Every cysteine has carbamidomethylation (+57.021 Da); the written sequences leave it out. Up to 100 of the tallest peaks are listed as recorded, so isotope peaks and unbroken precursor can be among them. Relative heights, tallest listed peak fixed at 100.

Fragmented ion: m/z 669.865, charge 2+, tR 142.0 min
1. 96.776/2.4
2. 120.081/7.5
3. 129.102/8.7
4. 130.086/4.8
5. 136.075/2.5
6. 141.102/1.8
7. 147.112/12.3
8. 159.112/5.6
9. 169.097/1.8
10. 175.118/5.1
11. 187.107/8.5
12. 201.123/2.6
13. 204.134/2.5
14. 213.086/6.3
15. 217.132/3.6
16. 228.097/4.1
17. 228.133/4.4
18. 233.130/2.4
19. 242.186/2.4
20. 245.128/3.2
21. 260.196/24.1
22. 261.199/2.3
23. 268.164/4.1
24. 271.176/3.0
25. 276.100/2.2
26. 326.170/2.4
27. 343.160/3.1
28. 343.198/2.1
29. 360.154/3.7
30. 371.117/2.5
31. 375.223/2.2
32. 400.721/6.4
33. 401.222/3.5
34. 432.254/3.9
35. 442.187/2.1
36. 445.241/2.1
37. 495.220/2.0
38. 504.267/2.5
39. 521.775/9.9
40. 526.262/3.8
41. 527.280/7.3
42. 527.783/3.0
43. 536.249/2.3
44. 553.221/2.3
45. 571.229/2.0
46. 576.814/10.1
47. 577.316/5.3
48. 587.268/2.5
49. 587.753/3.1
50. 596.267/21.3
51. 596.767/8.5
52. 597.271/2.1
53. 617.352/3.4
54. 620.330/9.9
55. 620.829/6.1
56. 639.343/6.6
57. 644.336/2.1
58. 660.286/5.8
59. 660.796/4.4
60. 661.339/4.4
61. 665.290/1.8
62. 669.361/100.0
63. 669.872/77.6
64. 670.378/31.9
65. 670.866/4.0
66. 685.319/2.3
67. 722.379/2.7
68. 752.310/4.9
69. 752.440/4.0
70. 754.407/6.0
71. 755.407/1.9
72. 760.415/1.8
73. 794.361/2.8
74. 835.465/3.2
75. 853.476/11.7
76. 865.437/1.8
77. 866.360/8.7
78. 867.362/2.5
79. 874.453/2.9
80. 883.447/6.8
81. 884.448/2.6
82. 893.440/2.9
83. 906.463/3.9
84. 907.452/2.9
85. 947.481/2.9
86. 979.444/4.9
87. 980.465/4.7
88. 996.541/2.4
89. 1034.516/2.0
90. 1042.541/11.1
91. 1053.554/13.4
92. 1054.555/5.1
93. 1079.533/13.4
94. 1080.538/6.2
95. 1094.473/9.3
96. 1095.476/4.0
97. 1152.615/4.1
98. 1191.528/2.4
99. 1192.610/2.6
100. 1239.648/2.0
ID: unassigned
Precursor neutral mass: 1337.715 Da

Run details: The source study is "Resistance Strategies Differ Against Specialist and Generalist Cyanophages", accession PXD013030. Sample conditions: organism: Synechococcus; treatment: cyanophage infection. Digestion enzyme: trypsin. Peptides were fragmented with HCD and the spectra were recorded on Q Exactive.